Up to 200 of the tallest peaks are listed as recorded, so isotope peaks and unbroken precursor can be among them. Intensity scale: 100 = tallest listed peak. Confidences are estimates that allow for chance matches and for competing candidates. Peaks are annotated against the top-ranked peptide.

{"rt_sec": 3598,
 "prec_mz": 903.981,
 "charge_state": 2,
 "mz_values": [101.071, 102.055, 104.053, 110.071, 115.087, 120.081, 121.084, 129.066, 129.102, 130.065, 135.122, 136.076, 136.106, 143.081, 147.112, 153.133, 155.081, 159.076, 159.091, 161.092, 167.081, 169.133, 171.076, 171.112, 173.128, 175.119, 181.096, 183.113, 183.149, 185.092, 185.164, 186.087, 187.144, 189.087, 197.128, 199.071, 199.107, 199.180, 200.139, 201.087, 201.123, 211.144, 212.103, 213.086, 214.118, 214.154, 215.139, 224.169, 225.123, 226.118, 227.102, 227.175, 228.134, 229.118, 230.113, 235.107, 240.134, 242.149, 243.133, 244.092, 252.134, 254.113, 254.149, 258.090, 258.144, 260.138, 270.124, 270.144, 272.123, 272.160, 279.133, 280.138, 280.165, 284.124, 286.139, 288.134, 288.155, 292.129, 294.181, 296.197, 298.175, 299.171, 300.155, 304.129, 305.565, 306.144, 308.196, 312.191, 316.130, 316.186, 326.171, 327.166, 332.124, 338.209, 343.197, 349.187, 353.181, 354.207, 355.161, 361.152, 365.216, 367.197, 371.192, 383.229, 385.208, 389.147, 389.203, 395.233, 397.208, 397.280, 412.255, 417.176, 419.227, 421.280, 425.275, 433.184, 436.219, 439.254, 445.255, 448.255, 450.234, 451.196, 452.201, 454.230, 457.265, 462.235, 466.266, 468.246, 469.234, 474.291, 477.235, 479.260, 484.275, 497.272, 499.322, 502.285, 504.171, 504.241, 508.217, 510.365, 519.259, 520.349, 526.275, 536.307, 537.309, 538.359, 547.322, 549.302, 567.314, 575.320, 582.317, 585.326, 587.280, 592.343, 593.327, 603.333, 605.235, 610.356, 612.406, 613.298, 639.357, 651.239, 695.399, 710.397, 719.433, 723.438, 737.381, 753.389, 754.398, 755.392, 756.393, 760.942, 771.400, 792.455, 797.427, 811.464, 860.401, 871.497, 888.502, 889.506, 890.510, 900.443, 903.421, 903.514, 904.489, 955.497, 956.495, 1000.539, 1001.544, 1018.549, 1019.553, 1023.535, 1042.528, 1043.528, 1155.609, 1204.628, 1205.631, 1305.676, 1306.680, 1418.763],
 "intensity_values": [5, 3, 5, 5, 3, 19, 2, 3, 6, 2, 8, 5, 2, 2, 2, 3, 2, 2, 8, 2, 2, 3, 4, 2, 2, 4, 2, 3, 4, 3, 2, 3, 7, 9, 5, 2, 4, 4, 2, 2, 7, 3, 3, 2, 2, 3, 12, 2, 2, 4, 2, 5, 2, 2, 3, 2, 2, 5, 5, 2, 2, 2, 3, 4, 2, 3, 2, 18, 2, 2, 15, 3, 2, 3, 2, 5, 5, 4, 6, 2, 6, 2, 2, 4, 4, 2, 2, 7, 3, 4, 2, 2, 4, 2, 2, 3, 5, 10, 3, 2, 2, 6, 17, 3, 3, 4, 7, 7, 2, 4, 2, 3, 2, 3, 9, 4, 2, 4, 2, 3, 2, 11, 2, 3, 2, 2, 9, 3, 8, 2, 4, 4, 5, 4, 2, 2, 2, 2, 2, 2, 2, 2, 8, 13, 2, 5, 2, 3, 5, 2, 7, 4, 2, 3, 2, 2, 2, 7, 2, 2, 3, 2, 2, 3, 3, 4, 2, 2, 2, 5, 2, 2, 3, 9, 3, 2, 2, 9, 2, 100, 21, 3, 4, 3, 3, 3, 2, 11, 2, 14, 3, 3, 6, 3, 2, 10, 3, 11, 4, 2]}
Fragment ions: 102.055: immonium E, 135.122: y1-H2O+, 136.106: y1-NH3+, 153.133: y1+, 159.091: immonium W, 161.092: a2+, 171.076: b2-H2O+, 173.128: int VT-CO, 183.113: int VT-H2O, 183.149: int PL-CO, 187.144: int TL-CO, 189.087: b2+, 197.128: int TL-H2O, 199.107: int EP-CO, 199.180: int LL-CO, 201.123: int VT, 211.144: int PL, 215.139: int TL, 227.102: int EP, 227.175: int LL, 229.118: int LD, 260.138: int TW-CO, 270.124: int TW-H2O, 270.144: b3-H2O+, 286.139: int LDG, 288.134: int TW, 288.155: b3+, 298.175: int TLT-H2O, 308.196: int PPL, 316.130: int WE, 316.186: int TLT, 354.207: y4+, 371.192: b4-H2O+, 389.203: b4+, 417.176: int TWE, 421.280: int PPLL, 439.254: int PLLD, 445.255: y9++, 469.234: y5+, 474.291: a5+, 484.275: b5-H2O+, 502.285: b5+, 536.307: int PPLLD, 537.309: int PPLLD iso1, 582.317: y6+, 585.326: b6-H2O+, 593.327: int PPLLDG, 603.333: b6+, 695.399: y7+, 771.400: b7-H2O+, 792.455: y8+, 871.497: y9-H2O+, 889.506: y9+, 890.510: y9+ iso1, 900.443: b8-H2O+, 1000.539: y10-H2O+, 1001.544: y10-H2O+ iso1, 1018.549: y10+, 1019.553: y10+ iso1, 1204.628: y11+, 1205.631: y11+ iso1, 1305.676: y12+, 1306.680: y12+ iso1, 1418.763: y13+
Candidates, best first:
  TSVTLTWEPPLLDGGSK[Label:13C(6)] - secure, 99%
PTMs: a heavy SILAC label on K17
Bond coverage: 13 of 16
From protein: Titin (Ttn, A2ASS6)
Taxon: Mus musculus
Neutral mass: 1805.947 Da
Order not fixed by the main ion series: T1-S2, G14-S16

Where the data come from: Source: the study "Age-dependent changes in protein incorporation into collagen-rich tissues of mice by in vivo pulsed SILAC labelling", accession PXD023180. Taxonomy: Mus musculus. Sample details: treatment: pulsed SILAC heavy lysine diet. The protease here was trypsin. Method used for fragmentation: HCD.